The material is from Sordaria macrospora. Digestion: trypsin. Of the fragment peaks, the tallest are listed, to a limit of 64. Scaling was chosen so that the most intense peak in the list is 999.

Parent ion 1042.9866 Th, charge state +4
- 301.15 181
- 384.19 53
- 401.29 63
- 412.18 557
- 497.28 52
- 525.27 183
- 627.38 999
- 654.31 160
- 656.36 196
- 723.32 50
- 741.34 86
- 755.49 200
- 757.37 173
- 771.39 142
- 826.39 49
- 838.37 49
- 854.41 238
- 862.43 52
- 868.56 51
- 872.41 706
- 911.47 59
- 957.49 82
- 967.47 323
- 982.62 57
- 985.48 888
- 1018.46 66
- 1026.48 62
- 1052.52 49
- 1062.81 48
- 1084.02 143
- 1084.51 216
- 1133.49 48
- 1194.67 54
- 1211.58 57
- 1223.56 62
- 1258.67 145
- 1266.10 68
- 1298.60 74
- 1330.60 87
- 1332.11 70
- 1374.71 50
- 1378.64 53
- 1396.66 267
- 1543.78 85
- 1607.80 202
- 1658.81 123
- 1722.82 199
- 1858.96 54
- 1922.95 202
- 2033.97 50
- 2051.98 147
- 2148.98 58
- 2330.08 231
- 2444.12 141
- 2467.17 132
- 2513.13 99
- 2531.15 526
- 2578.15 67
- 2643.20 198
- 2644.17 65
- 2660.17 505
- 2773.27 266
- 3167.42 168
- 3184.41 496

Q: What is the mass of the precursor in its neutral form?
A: 4167.917 Da, the result of (m/z minus 1.00728) times 4.

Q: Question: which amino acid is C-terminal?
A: R, arginine.

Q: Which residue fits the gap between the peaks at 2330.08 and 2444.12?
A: The spacing comes out at 114.04. That corresponds to asparagine (N), residue mass 114.04.

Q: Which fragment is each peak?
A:
y3: 401.29
y5: 627.38
y6: 755.49
y7: 868.56
y8: 982.62
y10: 1258.67
y13: 1607.80
y14: 1722.82
y15(2+): 911.47
y16: 1922.95
y17: 2051.98
y17(2+): 1026.48
y18(2+): 1084.02
y19: 2330.08
y20: 2444.12
y21: 2531.15
y21(2+): 1266.10
y22: 2660.17
y22(2+): 1330.60
y23: 2773.27
y27: 3184.41
b7: 757.37
b8: 872.41
b9: 985.48
b11: 1211.58
b13: 1396.66
y16-CH4SO: 1858.96
y17-H2O: 2033.97
y18-H2O: 2148.98
y21-CH4SO: 2467.17
y21-H2O: 2513.13
y22-NH3: 2643.20
y22-CH4SO(2+): 1298.60
y27-NH3: 3167.42
b8-H2O: 854.41
b9-H2O: 967.47
b13-H2O: 1378.64
a9: 957.49
DKG internal: 301.15
PEGQ internal: 412.18
PEGQI internal: 525.27
PEGQIE internal: 654.31

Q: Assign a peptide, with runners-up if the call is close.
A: (+42.01)-ATDKGLEDIPEGQIESNYDETVDSFDEM(+15.99)NLKPELLR
Est. probability: 0.99

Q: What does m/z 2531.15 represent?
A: The signal at m/z 2531.15 is annotated y21: the last 21 residues (SNYDETVDSFDEMNLKPELLR), charge 1+.